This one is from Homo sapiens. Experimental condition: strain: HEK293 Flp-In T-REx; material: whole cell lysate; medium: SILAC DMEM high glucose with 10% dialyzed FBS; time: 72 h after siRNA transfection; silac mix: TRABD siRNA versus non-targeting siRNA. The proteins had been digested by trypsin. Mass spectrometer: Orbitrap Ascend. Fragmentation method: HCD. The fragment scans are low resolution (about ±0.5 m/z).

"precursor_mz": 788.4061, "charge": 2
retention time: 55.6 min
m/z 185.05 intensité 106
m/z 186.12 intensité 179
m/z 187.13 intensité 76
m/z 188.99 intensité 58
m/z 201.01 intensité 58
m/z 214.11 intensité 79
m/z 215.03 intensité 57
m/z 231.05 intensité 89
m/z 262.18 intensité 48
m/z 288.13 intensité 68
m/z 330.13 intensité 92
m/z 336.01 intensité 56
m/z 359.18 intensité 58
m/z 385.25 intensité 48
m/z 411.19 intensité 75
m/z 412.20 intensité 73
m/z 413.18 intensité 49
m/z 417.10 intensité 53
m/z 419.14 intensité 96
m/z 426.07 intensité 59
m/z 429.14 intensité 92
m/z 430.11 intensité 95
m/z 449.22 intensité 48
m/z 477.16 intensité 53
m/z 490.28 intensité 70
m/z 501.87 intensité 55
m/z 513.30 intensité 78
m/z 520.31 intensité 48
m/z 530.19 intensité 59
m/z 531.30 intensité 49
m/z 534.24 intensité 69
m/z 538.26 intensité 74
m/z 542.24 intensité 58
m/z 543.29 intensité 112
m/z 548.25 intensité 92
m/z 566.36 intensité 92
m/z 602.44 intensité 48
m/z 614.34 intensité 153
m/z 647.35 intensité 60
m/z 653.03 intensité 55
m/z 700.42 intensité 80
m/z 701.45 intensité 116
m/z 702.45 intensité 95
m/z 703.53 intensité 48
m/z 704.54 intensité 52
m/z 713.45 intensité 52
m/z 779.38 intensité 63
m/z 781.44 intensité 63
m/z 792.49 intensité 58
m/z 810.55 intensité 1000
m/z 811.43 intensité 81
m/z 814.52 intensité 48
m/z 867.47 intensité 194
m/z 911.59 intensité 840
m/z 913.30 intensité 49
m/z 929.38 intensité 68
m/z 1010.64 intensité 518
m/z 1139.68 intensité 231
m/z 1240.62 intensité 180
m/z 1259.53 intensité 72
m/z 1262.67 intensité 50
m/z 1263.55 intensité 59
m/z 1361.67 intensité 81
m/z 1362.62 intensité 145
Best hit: MGFTEVTPVTGASLR(+10)
Est. probability: 0.99
Close rivals: none in contention
Mods: a heavy SILAC label on R15; Elemental formula: C62[13C]6H112N14[15N]4O22S; Matched intensity: 53%; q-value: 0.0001; Protein match: Double-stranded RNA-specific adenosine deaminase (ADAR, P55265); Species: Homo sapiens; Neutral mass: 1574.798 Da; Residues the ladder does not order: M1-G2, G11-A12, S13-L14
Annotation: 185.05 y1; 188.99 b2; 385.25 y3; 419.14 b4-H2O; 513.30 y5; 538.26 a5; 548.25 b5-H2O; 566.36 b5; 614.34 y6; 647.35 b6-H2O; 713.45 y7; 792.49 y8-H2O; 810.55 y8; 811.43 y8 isotope; 911.59 y9; 1010.64 y10; 1139.68 y11; 1240.62 y12